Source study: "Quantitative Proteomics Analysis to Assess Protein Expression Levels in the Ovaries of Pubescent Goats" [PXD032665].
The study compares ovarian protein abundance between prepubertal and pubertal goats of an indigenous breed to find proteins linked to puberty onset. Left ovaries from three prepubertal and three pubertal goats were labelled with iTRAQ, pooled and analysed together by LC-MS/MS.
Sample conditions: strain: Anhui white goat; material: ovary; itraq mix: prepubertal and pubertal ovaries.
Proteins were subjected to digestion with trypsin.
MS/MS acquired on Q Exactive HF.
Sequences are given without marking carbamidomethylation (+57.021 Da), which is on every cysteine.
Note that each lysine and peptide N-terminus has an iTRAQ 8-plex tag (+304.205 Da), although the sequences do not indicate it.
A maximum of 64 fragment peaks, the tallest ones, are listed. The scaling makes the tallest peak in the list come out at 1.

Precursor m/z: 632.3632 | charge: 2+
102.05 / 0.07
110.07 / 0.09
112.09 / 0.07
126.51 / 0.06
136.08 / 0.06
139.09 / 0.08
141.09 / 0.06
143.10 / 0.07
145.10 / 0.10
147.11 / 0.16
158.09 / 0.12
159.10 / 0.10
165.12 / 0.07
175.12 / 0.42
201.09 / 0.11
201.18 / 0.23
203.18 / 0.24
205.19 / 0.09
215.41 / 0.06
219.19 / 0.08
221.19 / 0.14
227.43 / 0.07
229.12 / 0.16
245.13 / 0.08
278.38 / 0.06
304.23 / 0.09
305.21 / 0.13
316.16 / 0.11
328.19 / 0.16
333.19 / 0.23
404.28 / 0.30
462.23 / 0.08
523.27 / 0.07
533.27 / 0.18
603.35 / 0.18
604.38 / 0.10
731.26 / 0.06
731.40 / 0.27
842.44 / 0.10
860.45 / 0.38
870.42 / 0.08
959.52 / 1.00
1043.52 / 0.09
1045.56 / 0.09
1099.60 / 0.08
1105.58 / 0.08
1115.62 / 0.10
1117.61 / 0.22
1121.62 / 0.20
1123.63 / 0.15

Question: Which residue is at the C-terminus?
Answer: The residue is arginine (R).

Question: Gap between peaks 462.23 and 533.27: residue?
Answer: Gap of 71.04 observed, consistent with residue mass 71.04 for alanine (A).

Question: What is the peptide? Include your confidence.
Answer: VEVVAEASR - 0.99

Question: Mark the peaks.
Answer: 102.05 = E immonium; 112.09 = R-NH3 immonium; 158.09 = y1-NH3; 175.12 = y1; 245.13 = y2-NH3; 316.16 = y3-NH3; 328.19 = internal-EVV; 333.19 = y3; 404.28 = b1; 462.23 = y4; 533.27 = y5; 731.40 = y7; 842.44 = y8-H2O; 860.45 = y8

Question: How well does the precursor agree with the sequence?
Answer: Error in ppm: -1.5 (calculated m/z 632.3641).

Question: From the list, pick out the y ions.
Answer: y1, y3, y4, y5, y7 and y8.

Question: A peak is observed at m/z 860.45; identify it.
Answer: m/z 860.45: y8, the last 8 residues (EVVAEASR), charge 1+.

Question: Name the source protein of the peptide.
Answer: Oxysterol-binding protein (OSBPL1A, A0A452DL29), residues 401 to 409 (other genes whose proteins hold it: 1).